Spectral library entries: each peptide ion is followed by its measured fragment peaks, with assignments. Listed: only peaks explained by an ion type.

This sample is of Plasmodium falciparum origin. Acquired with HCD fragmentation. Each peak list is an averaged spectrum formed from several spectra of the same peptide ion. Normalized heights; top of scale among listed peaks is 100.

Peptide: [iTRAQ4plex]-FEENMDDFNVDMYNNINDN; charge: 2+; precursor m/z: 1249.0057
133.06, 16 y1
136.08, 100 immonium Y
145.11, 60 whole tag
230.08, 71 y2-18
231.06, 14 y2-17
248.09, 16 y2
264.18, 12 a1
292.18, 27 b1
329.15, 14 int. NVD
342.18, 31 int. NNI
343.16, 23 int. IND
344.12, 13 y3-18
345.10, 16 y3-17
362.13, 13 y3
375.13, 15 int. ENM
377.15, 9 int. DFN
392.16, 18 int. YNN
393.23, 12 a2
421.22, 30 b2
522.27, 12 a3
550.26, 53 b3
636.31, 10 a4
664.31, 87 b4
795.35, 40 b5
893.35, 10 b6-17
910.38, 51 b6
1007.39, 11 b7-18
1008.38, 13 b7-17
1025.40, 84 b7
1172.47, 22 b8
1269.50, 10 b9-17
1286.51, 28 b9
1385.58, 9 b10
1500.61, 11 b11
ID confidence: 99%